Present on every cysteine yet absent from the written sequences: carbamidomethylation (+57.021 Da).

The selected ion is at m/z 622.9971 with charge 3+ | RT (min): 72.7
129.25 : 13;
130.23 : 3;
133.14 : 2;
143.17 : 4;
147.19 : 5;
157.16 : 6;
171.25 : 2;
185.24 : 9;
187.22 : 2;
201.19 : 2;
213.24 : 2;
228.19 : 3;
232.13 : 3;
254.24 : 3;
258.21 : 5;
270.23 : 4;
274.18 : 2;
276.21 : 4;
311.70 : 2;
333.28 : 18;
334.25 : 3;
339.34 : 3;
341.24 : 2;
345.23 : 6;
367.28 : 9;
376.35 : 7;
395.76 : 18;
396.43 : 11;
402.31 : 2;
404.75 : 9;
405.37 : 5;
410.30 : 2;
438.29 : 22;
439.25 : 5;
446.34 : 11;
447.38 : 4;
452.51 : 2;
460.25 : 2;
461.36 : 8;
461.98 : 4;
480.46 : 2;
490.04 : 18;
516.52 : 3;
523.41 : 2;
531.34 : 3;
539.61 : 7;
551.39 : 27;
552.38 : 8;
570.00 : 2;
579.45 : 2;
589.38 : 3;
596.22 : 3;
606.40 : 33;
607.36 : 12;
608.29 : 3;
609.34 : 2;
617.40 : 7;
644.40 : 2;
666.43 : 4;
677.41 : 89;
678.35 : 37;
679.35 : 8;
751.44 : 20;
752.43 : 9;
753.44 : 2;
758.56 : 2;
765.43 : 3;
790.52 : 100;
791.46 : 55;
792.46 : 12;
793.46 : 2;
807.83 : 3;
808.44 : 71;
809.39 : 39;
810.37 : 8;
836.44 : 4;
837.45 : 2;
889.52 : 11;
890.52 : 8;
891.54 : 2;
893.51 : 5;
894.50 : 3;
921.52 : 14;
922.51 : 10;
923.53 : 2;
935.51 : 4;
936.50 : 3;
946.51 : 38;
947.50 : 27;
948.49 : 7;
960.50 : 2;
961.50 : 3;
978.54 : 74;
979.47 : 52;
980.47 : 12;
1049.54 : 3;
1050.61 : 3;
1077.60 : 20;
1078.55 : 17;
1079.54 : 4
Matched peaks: y1 (147.19), y2 (276.21), y3 (333.28), y4 (446.34), y5 (606.40), y6 (677.41), y7 (790.52), y8 (889.52), y9 (946.51), b1 (143.17), b3 (367.28), b4 (438.29), b5 (551.39), b7 (751.44), b8 (808.44), b8^2 (404.75), b9 (921.52), b9^2 (461.36), b10 (978.54), b10^2 (490.04), b11 (1077.60), y1-18 (129.25), y2-18 (258.21), y5-17 (589.38), y7^2 or b8-18^2 (395.76), b4+i (439.25), y4+i (447.38), b5+i (552.38), y5+i (607.36), y6+i (678.35), b7+i (752.43), y7+i (791.46), b8+i (809.39), y8+i (890.52), b9+i (922.51), y9+i (947.50), b10+i (979.47), b11+i (1078.55)
Interpretation: (carb)-VSHALAEGLGVIACIGEK, 0.35

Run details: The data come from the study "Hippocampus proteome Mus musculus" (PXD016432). Sample: Mus musculus. Peptides were generated by digestion with trypsin. Acquisition details: instrument Orbitrap Fusion ETD, fragmentation HCD. Fragment masses are of low resolution, good to about 0.5 m/z.